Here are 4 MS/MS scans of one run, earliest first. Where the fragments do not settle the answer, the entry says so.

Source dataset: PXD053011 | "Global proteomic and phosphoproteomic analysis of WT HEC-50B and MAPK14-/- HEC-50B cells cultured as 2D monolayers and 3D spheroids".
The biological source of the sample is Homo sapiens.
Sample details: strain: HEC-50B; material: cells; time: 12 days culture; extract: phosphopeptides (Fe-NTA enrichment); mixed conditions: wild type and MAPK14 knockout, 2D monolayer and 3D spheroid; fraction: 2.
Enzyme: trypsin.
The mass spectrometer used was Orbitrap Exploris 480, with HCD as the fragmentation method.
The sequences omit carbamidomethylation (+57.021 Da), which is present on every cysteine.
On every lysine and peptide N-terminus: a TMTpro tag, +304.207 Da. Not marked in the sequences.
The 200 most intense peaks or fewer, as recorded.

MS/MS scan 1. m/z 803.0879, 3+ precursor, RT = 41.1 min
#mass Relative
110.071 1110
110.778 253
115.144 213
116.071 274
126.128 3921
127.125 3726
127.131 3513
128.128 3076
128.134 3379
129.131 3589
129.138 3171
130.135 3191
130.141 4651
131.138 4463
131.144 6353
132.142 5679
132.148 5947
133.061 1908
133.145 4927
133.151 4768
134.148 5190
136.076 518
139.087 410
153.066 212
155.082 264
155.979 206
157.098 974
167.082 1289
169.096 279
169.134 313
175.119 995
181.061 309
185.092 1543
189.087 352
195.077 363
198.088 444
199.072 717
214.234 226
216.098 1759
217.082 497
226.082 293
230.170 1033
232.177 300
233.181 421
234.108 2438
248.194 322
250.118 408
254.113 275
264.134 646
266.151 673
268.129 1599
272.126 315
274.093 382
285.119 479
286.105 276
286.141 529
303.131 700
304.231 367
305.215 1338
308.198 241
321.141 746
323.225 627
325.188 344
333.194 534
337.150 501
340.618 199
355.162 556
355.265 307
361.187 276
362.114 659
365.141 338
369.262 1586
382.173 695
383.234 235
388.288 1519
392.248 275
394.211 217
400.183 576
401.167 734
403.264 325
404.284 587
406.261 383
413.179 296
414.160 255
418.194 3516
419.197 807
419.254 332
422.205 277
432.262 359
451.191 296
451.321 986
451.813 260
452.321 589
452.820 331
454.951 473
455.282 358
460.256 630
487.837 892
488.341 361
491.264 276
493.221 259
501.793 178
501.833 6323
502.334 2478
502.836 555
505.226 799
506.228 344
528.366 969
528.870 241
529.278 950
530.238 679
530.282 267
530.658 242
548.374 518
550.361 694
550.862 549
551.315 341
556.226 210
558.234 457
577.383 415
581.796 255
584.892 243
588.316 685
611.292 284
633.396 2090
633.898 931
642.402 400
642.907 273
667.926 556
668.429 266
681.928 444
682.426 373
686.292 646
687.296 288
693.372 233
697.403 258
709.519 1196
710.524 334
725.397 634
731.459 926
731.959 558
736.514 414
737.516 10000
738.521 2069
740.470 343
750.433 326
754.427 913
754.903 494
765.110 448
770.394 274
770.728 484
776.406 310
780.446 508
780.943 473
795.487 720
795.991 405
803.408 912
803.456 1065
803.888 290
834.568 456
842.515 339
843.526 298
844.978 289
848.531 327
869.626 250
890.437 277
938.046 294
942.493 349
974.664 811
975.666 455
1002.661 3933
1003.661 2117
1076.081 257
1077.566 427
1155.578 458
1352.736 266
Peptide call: KPPAPPS[Phospho]PVQSQSPSTN
P(correct): 99%
Formula: C90[13C]14H170N23[15N]4O35P
Calculated monoisotopic mass: 2406.2441 Da
Share of listed intensity explained: 74%
Labelled peaks: y2 at 234.11, y3 at 321.14, y4 at 418.19, y5 at 505.23, b1 at 737.52, b1(2+) at 369.26, b2 at 834.57, b4 at 1002.66, b4(2+) at 501.83, b5(2+) at 550.36, b9(2+) at 780.45, y2-H2O at 216.10, y2-NH3 at 217.08, y3-H2O at 303.13, y4-H2O at 400.18, y4-NH3 at 401.17, b7-H3PO4(2+) at 633.40, b8-H3PO4(2+) at 681.93, b9-H3PO4(2+) at 731.46, b10-H3PO4(2+) at 795.49, a1 at 709.52, a4 at 974.66, int(SP-CO) at 157.10, int(SP-H2O) at 167.08, int(PA) at 169.10, int(SP) at 185.09, int(ST) at 189.09, int(SPS-H2O) at 254.11, int(PPA) at 266.15, int(PST-H2O) at 268.13, int(SPS) at 272.13, int(PST) at 286.14, int(PVQ) at 325.19, int(PPS[Phospho]) at 362.11, int(PPAPP) at 460.26, int(PPS[Phospho]PV) at 558.23, int(PPS[Phospho]PVQ) at 686.29, tag ion at 305.22, tag reporter at 126.13, tag reporter at 127.13, tag reporter at 127.13, tag reporter at 128.13, tag reporter at 128.13, tag reporter at 129.13, tag reporter at 129.14, tag reporter at 130.14, tag reporter at 130.14, tag reporter at 131.14, tag reporter at 131.14, tag reporter at 132.14, tag reporter at 132.15, tag reporter at 133.15, tag reporter at 133.15, tag reporter at 134.15, y4+i at 419.20, b4(2+)+i at 502.33, b4(2+)+2i at 502.84, y5+i at 506.23, b5(2+)+i at 550.86, b7-H3PO4(2+)+i at 633.90, b8-H3PO4(2+)+i at 682.43, int(PPS[Phospho]PVQ)+i at 687.30, a1+i at 710.52, b9-H3PO4(2+)+i at 731.96, b1+i at 738.52, b9(2+)+i at 780.94, b10-H3PO4(2+)+i at 795.99, a4+i at 975.67, b4+i at 1003.66

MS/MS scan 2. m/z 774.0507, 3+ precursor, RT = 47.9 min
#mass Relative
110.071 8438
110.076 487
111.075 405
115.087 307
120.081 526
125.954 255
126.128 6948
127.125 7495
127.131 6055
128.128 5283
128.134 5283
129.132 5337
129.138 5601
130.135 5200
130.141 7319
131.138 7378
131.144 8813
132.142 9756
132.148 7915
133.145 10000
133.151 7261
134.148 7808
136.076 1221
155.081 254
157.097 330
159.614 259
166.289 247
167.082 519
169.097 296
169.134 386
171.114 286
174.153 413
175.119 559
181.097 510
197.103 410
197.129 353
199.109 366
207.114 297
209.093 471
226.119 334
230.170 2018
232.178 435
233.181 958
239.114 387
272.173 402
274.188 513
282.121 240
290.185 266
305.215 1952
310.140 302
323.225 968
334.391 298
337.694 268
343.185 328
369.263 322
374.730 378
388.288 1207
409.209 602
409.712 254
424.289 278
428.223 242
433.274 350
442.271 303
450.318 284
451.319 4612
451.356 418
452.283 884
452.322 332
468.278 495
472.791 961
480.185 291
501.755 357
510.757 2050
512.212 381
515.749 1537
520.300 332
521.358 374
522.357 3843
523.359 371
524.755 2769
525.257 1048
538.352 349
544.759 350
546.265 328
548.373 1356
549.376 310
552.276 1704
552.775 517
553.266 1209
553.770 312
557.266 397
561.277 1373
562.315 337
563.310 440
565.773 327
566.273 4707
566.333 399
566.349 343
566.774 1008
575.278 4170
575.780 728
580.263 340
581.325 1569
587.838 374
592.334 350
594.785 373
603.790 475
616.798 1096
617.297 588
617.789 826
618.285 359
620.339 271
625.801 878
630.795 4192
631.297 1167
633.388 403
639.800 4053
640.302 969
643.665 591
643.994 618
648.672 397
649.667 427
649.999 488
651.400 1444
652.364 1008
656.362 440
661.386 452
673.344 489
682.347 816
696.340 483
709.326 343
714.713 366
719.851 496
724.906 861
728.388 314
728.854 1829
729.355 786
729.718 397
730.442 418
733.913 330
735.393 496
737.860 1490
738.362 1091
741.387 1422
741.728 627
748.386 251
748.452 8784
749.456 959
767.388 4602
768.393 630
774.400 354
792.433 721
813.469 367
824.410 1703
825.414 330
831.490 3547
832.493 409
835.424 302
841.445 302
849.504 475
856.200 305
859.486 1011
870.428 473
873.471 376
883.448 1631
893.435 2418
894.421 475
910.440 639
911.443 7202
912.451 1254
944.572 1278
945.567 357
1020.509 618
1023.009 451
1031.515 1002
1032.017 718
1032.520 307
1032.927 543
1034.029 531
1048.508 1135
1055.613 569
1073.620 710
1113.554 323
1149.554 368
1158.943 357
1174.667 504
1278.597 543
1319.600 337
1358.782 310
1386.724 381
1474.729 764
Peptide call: FEAN[Deamidated]GS[Phospho]HTEITPEAK
P(correct): 85%
Formula: C86[13C]14H157N20[15N]4O36P
Calculated monoisotopic mass: 2319.1281 Da
Share of listed intensity explained: 68%
Labelled peaks: y1 at 451.32, y2 at 522.36, y3 at 651.40, y4 at 748.45, y4(2+) at 374.73, y5 at 849.50, b1 at 452.28, b2 at 581.33, b3 at 652.36, b4 at 767.39, b5 at 824.41, y3-H2O at 633.39, y4-H2O at 730.44, y5-H2O at 831.49, y6-H2O at 944.57, y6-H2O(2+) at 472.79, y7-H2O at 1073.62, y8-H2O at 1174.67, y8-H2O(2+) at 587.84, y9-H2O(2+) at 656.36, y11-H3PO4(2+) at 728.39, b2-H2O at 563.31, b6-H3PO4 at 893.44, b7-H3PO4(2+) at 515.75, b8-H3PO4(2+) at 566.27, b9-H3PO4(2+) at 630.80, b11-H3PO4(2+) at 737.86, a1 at 424.29, prec-H3PO4(3+) at 741.39, int(TP-CO) at 171.11, int(TP-H2O) at 181.10, int(TP) at 199.11, int(HT) at 239.11, H immonium at 110.07, F immonium at 120.08, tag ion at 305.22, tag reporter at 126.13, tag reporter at 127.13, tag reporter at 127.13, tag reporter at 128.13, tag reporter at 128.13, tag reporter at 129.13, tag reporter at 129.14, tag reporter at 130.14, tag reporter at 130.14, tag reporter at 131.14, tag reporter at 131.14, tag reporter at 132.14, tag reporter at 132.15, tag reporter at 133.15, tag reporter at 133.15, tag reporter at 134.15, H immonium+i at 111.08, y1+i at 452.32, y2+i at 523.36, b8-H3PO4(2+)+i at 566.77, b9-H3PO4(2+)+i at 631.30, b11-H3PO4(2+)+i at 738.36, prec-H3PO4(3+)+i at 741.73, y4+i at 749.46, b4+i at 768.39, b5+i at 825.41, y5-H2O+i at 832.49, y6-H2O+i at 945.57

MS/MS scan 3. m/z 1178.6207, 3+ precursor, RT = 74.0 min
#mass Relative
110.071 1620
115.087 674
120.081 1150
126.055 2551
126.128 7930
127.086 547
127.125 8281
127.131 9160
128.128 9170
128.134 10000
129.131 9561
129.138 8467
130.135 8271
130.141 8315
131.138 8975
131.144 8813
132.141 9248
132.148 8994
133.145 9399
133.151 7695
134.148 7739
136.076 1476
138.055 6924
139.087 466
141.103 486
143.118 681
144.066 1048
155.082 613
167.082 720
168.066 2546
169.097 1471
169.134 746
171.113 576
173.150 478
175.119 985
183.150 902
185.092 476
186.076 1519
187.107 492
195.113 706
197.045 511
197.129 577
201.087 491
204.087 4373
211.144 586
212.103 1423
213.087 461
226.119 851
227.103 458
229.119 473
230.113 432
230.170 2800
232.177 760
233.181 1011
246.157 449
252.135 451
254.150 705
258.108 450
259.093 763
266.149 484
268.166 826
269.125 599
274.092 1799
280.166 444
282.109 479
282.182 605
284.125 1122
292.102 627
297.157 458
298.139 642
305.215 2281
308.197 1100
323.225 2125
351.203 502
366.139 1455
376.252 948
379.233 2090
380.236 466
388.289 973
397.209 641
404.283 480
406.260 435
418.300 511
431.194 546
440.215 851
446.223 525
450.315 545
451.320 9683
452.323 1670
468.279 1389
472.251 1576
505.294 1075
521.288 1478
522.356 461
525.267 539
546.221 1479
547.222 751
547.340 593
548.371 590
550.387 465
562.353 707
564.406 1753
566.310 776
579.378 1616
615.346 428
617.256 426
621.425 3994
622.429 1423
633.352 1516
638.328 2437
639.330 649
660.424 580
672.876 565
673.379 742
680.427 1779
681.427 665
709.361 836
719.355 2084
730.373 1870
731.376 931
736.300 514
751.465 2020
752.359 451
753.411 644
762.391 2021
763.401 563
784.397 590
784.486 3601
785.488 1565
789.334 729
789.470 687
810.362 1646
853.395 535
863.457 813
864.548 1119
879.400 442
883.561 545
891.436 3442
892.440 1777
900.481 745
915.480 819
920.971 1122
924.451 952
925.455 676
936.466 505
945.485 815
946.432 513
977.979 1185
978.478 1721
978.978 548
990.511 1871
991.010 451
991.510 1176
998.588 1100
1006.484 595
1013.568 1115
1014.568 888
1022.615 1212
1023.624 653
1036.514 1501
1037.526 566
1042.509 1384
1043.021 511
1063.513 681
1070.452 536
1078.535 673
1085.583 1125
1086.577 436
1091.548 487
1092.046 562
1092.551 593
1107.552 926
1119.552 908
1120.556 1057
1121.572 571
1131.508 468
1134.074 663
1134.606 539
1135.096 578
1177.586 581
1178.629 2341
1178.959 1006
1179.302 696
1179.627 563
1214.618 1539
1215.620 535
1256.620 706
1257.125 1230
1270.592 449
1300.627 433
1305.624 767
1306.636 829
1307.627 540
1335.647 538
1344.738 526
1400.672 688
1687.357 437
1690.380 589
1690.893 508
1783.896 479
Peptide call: YFDLGLPN[Deamidated]RDQTDDQVTIDSALATQK
P(correct): 60%
Other candidates: YFDLGLPNRDQTDDQVTIDSALATQK with an M+1 precursor [15%]; YFDLGLPNRDQ[Deamidated]TDDQVTIDSALATQK [15%]; YFDLGLPNRDQTDDQ[Deamidated]VTIDSALATQK [5%]
Labelled peaks (best match): y1 at 451.32, y2 at 579.38, y3 at 680.43, y4 at 751.47, y5 at 864.55, y7 at 1022.62, b1 at 468.28, b2 at 615.35, b3 at 730.37, b5 at 900.48, b6 at 1013.57, b12(2+) at 863.46, b13(2+) at 920.97, b14(2+) at 978.48, b15(2+) at 1042.51, b19(2+) at 1256.62, b21(2+) at 1335.65, y2-NH3 at 562.35, int(GLP) at 268.17, F immonium at 120.08, Y immonium at 136.08, tag ion at 305.22, tag reporter at 126.13, tag reporter at 127.13, tag reporter at 127.13, tag reporter at 128.13, tag reporter at 128.13, tag reporter at 129.13, tag reporter at 129.14, tag reporter at 130.14, tag reporter at 130.14, tag reporter at 131.14, tag reporter at 131.14, tag reporter at 132.14, tag reporter at 132.15, tag reporter at 133.15, tag reporter at 133.15, tag reporter at 134.15, y1+i at 452.32, y3+i at 681.43, b3+i at 731.38, b14(2+)+i at 978.98, b6+i at 1014.57, y7+i at 1023.62, b19(2+)+i at 1257.13

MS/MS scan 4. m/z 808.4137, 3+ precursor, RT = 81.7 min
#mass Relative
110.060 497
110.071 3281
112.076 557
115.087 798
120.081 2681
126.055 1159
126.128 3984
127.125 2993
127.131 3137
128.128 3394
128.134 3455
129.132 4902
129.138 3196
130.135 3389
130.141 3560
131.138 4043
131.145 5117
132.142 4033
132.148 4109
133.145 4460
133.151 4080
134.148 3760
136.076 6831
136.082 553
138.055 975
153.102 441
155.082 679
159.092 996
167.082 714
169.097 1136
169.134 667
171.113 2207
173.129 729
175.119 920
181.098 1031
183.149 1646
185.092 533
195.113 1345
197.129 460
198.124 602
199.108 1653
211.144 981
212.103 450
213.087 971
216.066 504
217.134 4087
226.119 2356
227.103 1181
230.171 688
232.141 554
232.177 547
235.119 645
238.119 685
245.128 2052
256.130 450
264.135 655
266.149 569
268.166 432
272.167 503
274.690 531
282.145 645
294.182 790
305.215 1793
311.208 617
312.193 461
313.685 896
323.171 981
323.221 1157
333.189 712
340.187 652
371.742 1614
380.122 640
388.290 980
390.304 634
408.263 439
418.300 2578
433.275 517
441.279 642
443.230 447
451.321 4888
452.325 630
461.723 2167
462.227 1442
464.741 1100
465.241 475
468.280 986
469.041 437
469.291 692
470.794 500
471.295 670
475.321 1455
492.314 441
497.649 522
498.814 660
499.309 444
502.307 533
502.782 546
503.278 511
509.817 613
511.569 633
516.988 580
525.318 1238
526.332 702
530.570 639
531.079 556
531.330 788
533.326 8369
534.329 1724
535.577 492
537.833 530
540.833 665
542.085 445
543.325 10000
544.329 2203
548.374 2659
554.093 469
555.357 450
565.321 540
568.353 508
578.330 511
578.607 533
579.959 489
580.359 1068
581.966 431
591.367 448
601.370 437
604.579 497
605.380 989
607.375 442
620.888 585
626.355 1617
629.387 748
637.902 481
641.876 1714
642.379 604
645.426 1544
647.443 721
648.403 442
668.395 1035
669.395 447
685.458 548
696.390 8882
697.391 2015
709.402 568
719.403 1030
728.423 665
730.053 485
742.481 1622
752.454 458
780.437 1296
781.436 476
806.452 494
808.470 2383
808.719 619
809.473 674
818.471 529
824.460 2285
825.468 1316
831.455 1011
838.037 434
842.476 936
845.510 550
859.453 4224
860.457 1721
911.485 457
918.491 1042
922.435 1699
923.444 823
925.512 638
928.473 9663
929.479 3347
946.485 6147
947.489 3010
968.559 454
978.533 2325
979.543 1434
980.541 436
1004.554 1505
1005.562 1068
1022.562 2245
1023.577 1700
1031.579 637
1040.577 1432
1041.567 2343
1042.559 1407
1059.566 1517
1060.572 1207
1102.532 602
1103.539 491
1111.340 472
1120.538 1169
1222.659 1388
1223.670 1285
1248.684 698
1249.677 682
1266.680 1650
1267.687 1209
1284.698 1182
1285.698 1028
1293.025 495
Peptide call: LDYYSIPFPTPTT[Phospho]PLTGR
P(correct): 98%
Formula: C104[13C]7H169N22[15N]2O34P
Calculated monoisotopic mass: 2422.2146 Da
Share of listed intensity explained: 63%
Labelled peaks: y1 at 175.12, y2 at 232.14, y3 at 333.19, y5 at 543.33, y5(2+) at 272.17, y8 at 922.44, y8(2+) at 461.72, y10 at 1120.54, b1 at 418.30, b2 at 533.33, b3 at 696.39, b4 at 859.45, b5 at 946.49, b6 at 1059.57, y5-H2O at 525.32, y6-H3PO4(2+) at 313.69, y8-H3PO4 at 824.46, y9-H3PO4 at 925.51, y10-H3PO4 at 1022.56, y10-H2O at 1102.53, y12-H3PO4 at 1266.68, b5-H2O at 928.47, b6-H2O at 1041.57, a1 at 390.30, a3 at 668.40, a4 at 831.46, a5 at 918.49, a6 at 1031.58, int(PT-CO) at 171.11, int(PT-H2O) at 181.10, int(IP-CO) at 183.15, int(PT) at 199.11, int(IP) at 211.14, int(PF-CO) at 217.13, int(PF) at 245.13, int(PLT-H2O) at 294.18, int(PLT) at 312.19, int(PTT[Phospho]) at 380.12, int(PFPT) at 443.23, F immonium at 120.08, Y immonium at 136.08, tag ion at 305.22, tag reporter at 126.13, tag reporter at 127.13, tag reporter at 127.13, tag reporter at 128.13, tag reporter at 128.13, tag reporter at 129.13, tag reporter at 129.14, tag reporter at 130.14, tag reporter at 130.14, tag reporter at 131.14, tag reporter at 131.15, tag reporter at 132.14, tag reporter at 132.15, tag reporter at 133.15, tag reporter at 133.15, tag reporter at 134.15, y8(2+)+i at 462.23, b2+i at 534.33, y5+i at 544.33, a3+i at 669.40, b3+i at 697.39, y8-H3PO4+i at 825.47, b4+i at 860.46, y8+i at 923.44, b5-H2O+i at 929.48, b5+i at 947.49, b6+i at 1060.57, y10-H2O+i at 1103.54, y12-H3PO4+i at 1267.69